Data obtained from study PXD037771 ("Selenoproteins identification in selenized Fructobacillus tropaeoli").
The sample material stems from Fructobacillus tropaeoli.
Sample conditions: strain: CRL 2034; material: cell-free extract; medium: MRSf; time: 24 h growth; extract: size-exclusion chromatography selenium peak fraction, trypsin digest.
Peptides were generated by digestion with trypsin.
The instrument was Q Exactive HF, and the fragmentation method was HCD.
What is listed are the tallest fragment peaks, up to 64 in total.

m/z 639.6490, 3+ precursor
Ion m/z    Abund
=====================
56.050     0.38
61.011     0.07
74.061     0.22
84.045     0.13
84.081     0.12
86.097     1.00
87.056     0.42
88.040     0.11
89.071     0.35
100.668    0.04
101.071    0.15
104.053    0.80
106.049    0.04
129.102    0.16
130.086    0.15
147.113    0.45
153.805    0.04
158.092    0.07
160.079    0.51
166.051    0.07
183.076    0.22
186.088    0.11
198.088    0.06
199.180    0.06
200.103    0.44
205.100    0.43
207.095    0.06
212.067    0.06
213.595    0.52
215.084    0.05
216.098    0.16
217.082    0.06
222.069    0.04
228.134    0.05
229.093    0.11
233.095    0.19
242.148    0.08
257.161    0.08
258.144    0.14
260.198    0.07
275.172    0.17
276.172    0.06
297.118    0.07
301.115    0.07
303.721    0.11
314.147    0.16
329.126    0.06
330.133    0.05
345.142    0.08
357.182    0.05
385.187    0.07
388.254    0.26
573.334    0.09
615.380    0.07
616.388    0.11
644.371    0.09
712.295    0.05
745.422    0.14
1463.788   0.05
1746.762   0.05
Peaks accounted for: [(147.113, "y1 +K"), (74.061, "y1(2+)"), (260.198, "y2 +L"), (388.254, "y3 +Q"), (573.334, "y5 +NA"), (644.371, "y6 +A"), (745.422, "y7 +T"), (200.103, "b2 +AQ"), (314.147, "b3 +N"), (385.187, "b4 +A"), (129.102, "y1-18"), (130.086, "y1-17"), (183.076, "b2-17"), (297.118, "b3-17"), (712.295, "b8-17"), (345.142, "internal-AGTD"), (84.045, "imm Q-17"), (84.081, "imm K-17"), (86.097, "imm L/I"), (87.056, "imm N"), (88.040, "imm D"), (101.071, "imm Q")]
Top hit: AQNAGTDALNTDTANAQLK
How sure: confident
Other candidates: nothing close
Mods: none
Precursor error: +0.8 ppm
Share of listed intensity explained: 46%
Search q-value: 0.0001
Taxon: Fructobacillus tropaeoli
Measured neutral mass: 1915.925 Da